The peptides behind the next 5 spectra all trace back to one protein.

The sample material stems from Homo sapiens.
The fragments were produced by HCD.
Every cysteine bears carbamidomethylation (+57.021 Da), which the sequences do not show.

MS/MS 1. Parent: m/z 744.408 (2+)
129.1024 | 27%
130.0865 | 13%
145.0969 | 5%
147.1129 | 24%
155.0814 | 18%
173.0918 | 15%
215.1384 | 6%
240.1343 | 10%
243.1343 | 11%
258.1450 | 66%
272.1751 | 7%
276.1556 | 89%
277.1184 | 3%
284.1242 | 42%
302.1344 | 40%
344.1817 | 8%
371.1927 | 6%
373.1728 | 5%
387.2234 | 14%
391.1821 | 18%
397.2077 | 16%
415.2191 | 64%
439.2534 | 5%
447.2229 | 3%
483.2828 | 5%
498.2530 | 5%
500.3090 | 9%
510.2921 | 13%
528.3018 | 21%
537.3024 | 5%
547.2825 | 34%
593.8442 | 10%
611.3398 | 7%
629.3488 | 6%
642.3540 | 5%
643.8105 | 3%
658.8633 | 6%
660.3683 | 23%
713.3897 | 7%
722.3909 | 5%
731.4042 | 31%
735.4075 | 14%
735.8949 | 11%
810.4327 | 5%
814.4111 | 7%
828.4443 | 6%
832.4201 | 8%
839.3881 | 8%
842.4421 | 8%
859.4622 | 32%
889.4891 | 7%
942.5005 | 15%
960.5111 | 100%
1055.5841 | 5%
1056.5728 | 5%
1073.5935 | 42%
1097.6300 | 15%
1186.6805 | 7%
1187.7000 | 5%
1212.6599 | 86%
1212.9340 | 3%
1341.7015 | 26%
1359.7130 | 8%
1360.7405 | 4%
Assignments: 147.1129 -> y1, 276.1556 -> y2, 391.1821 -> y3, 547.2825 -> y4, 660.3683 -> y5, 731.4042 -> y6, 859.4622 -> y7, 960.5111 -> y8, 1073.5935 -> y9, 537.3024 -> y9^2, 1186.6805 -> y10, 593.8442 -> y10^2, 173.0918 -> b2, 302.1344 -> b3, 415.2191 -> b4, 528.3018 -> b5, 629.3488 -> b6, 828.4443 -> b8, 1097.6300 -> b10, 1212.6599 -> b11, 1341.7015 -> b12, 129.1024 -> y1-H2O, 130.0865 -> y1-NH3, 258.1450 -> y2-H2O, 373.1728 -> y3-H2O, 642.3540 -> y5-H2O, 713.3897 -> y6-H2O, 842.4421 -> y7-NH3, 942.5005 -> y8-H2O, 1055.5841 -> y9-H2O, 1056.5728 -> y9-NH3, 155.0814 -> b2-H2O, 284.1242 -> b3-H2O, 397.2077 -> b4-H2O, 510.2921 -> b5-H2O, 611.3398 -> b6-H2O, 810.4327 -> b8-H2O, 145.0969 -> a2, 387.2234 -> a4, 500.3090 -> a5, 735.4075 -> parent-H2O^2, 735.8949 -> parent-NH3^2, 215.1384 -> int. IT, 243.1343 -> int. EL, 344.1817 -> int. TEL
Peptide: ATELITQALRDEK
Estimated confidence: confident
Not ruled out: none

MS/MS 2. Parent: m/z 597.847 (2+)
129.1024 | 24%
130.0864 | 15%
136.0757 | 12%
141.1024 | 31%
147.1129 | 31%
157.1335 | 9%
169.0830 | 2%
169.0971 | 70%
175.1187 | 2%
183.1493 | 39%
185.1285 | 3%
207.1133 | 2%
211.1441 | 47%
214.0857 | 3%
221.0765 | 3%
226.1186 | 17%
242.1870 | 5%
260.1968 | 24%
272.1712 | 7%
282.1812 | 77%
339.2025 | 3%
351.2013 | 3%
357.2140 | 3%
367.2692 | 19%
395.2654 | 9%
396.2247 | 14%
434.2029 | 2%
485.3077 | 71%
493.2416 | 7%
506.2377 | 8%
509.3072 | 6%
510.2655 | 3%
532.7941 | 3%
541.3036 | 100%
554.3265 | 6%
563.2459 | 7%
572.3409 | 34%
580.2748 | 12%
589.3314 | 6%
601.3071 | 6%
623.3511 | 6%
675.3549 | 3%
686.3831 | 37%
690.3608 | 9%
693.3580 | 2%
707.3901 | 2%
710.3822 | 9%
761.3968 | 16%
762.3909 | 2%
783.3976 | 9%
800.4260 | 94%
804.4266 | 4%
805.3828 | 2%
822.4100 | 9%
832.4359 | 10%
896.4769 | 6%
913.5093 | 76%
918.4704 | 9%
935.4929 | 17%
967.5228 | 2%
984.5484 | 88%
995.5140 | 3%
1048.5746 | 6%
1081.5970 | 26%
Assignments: 147.1129 -> y1, 260.1968 -> y2, 485.3077 -> y4, 572.3409 -> y5, 686.3831 -> y6, 800.4260 -> y7, 913.5093 -> y8, 984.5484 -> y9, 1081.5970 -> y10, 541.3036 -> y10^2, 211.1441 -> b2, 282.1812 -> b3, 395.2654 -> b4, 509.3072 -> b5, 623.3511 -> b6, 710.3822 -> b7, 935.4929 -> b9, 1048.5746 -> b10, 129.1024 -> y1-H2O, 130.0864 -> y1-NH3, 242.1870 -> y2-H2O, 554.3265 -> y5-H2O, 783.3976 -> y7-NH3, 896.4769 -> y8-NH3, 967.5228 -> y9-NH3, 532.7941 -> y10-NH3^2, 693.3580 -> b7-NH3, 918.4704 -> b9-NH3, 183.1493 -> a2, 367.2692 -> a4, 589.3314 -> parent-NH3^2, 141.1024 -> int. PA-CO, 157.1335 -> int. AL-CO, 169.0971 -> int. PA, 185.1285 -> int. AL, 226.1186 -> int. PQ, 339.2025 -> int. PQL, 396.2247 -> int. PALN, 510.2655 -> int. PALNN
Peptide: IPALNNSPQLK
Estimated confidence: confident
Not ruled out: none

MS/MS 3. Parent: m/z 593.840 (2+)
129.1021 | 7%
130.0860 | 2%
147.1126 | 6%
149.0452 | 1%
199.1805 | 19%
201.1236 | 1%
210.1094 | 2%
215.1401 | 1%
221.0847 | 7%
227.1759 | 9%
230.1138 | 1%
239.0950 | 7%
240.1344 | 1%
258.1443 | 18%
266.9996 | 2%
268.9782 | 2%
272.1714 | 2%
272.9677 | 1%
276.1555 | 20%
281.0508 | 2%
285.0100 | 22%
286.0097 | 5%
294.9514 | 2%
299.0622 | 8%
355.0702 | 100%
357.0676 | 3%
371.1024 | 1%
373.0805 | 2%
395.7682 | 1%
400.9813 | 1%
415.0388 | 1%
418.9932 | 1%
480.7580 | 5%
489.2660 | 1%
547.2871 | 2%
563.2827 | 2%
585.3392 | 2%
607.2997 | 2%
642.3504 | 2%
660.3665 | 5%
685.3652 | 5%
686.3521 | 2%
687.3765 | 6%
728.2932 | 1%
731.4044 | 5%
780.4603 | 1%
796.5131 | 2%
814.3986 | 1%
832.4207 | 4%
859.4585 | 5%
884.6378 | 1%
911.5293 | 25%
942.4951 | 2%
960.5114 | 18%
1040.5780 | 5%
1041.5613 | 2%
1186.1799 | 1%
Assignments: 147.1126 -> y1, 276.1555 -> y2, 547.2871 -> y4, 660.3665 -> y5, 731.4044 -> y6, 859.4585 -> y7, 960.5114 -> y8, 480.7580 -> y8^2, 227.1759 -> b2, 796.5131 -> b7, 911.5293 -> b8, 1040.5780 -> b9, 129.1021 -> y1-H2O, 130.0860 -> y1-NH3, 258.1443 -> y2-H2O, 642.3504 -> y5-H2O, 942.4951 -> y8-H2O, 199.1805 -> a2, 215.1401 -> int. IT, 230.1138 -> int. TQ
Peptide: LITQALRDEK
Estimated confidence: probable
Not ruled out: none

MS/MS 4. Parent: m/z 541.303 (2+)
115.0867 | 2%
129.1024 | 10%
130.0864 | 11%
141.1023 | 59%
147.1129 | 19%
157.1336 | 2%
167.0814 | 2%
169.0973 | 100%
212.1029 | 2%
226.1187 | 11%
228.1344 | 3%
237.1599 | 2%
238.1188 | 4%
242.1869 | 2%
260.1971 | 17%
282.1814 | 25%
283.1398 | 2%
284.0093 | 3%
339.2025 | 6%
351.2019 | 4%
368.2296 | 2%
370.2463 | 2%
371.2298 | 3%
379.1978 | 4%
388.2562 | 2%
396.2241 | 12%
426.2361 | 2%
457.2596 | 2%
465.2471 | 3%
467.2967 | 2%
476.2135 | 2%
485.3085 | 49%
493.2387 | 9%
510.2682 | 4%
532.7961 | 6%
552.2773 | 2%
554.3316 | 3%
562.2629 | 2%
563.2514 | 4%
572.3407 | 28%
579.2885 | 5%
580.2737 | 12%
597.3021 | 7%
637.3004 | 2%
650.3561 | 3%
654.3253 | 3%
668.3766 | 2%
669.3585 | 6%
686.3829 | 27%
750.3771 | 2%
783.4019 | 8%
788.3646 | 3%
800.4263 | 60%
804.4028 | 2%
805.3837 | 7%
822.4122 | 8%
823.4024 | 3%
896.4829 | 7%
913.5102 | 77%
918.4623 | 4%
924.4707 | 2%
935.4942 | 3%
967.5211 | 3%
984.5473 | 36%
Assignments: 147.1129 -> y1, 260.1971 -> y2, 388.2562 -> y3, 485.3085 -> y4, 572.3407 -> y5, 686.3829 -> y6, 800.4263 -> y7, 913.5102 -> y8, 457.2596 -> y8^2, 984.5473 -> y9, 169.0973 -> b2, 282.1814 -> b3, 396.2241 -> b4, 510.2682 -> b5, 597.3021 -> b6, 822.4122 -> b8, 935.4942 -> b9, 129.1024 -> y1-H2O, 130.0864 -> y1-NH3, 242.1869 -> y2-H2O, 370.2463 -> y3-H2O, 371.2298 -> y3-NH3, 467.2967 -> y4-H2O, 554.3316 -> y5-H2O, 668.3766 -> y6-H2O, 669.3585 -> y6-NH3, 783.4019 -> y7-NH3, 896.4829 -> y8-NH3, 967.5211 -> y9-NH3, 379.1978 -> b4-NH3, 493.2387 -> b5-NH3, 579.2885 -> b6-H2O, 580.2737 -> b6-NH3, 804.4028 -> b8-H2O, 805.3837 -> b8-NH3, 918.4623 -> b9-NH3, 141.1023 -> a2, 368.2296 -> a4, 532.7961 -> parent-NH3^2, 226.1187 -> int. PQ, 228.1344 -> int. LN, 339.2025 -> int. PQL, 426.2361 -> int. SPQL
Peptide: PALNNSPQLK
Estimated confidence: confident
Not ruled out: none

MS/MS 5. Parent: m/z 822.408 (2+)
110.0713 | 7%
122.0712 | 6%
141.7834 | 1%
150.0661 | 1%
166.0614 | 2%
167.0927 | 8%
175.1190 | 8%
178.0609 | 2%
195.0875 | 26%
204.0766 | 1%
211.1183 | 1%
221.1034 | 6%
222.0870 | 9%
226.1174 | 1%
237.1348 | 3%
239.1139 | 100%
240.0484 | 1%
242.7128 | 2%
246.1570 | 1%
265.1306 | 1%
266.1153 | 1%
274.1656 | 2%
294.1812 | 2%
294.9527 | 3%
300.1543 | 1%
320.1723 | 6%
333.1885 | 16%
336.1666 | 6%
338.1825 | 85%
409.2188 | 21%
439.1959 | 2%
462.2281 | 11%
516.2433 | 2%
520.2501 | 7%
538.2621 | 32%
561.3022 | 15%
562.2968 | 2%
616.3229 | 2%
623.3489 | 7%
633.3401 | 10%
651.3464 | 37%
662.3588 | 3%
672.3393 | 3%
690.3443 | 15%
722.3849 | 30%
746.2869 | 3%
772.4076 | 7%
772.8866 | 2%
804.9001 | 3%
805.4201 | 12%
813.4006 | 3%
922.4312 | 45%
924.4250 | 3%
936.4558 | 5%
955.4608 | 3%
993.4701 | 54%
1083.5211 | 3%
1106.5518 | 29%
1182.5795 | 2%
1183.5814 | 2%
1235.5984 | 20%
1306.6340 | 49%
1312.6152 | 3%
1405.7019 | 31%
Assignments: 175.1190 -> y1, 246.1570 -> y2, 333.1885 -> y3, 462.2281 -> y4, 561.3022 -> y5, 690.3443 -> y6, 922.4312 -> y8, 993.4701 -> y9, 1106.5518 -> y10, 1235.5984 -> y11, 1306.6340 -> y12, 1405.7019 -> y13, 239.1139 -> b2, 338.1825 -> b3, 409.2188 -> b4, 538.2621 -> b5, 651.3464 -> b6, 722.3849 -> b7, 1083.5211 -> b10, 1182.5795 -> b11, 221.1034 -> b2-H2O, 320.1723 -> b3-H2O, 520.2501 -> b5-H2O, 633.3401 -> b6-H2O, 805.4201 -> b8-H2O, 936.4558 -> b9-H2O, 211.1183 -> a2, 623.3489 -> a6, 813.4006 -> parent-H2O^2, 237.1348 -> int. HV, 300.1543 -> int. VAE, 110.0713 -> imm. H, 1183.5814 -> b11 13C
Peptide: THVAELATMEVESAR
Estimated confidence: confident
Not ruled out: none

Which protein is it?
Sorting nexin-15 (SNX15, Q9NRS6).

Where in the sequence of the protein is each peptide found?
IPALNNSPQLK (110-120), PALNNSPQLK (111-120), THVAELATMEVESAR (229-243), ATELITQALRDEK (272-284), LITQALRDEK (275-284).

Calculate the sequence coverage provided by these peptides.
Coverage = 39/342 residues = 11%.